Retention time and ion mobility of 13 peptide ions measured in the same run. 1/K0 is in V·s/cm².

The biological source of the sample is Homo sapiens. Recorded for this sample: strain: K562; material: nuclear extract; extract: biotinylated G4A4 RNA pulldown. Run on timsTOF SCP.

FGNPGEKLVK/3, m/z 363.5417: 14.9 min, 1/K0 0.712
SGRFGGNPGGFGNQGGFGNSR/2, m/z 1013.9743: 19.2 min, 1/K0 1.103
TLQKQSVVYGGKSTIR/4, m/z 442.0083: 12.8 min, 1/K0 0.816
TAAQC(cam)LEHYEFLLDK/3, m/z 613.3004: 32.3 min, 1/K0 0.821
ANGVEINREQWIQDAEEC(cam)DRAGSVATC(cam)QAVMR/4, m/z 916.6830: 28.7 min, 1/K0 1.079
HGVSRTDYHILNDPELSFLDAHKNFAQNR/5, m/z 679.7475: 27.2 min, 1/K0 0.946
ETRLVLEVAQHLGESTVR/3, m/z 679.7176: 30.1 min, 1/K0 0.932
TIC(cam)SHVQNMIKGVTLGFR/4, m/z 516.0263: 32.8 min, 1/K0 0.824
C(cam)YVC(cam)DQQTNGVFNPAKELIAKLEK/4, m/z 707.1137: 36.2 min, 1/K0 0.964
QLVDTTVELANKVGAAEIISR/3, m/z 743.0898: 34.8 min, 1/K0 1.014
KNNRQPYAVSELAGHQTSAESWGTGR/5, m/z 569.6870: 19.3 min, 1/K0 0.866
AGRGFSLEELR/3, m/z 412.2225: 23.9 min, 1/K0 0.732
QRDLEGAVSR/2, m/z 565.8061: 11.1 min, 1/K0 0.881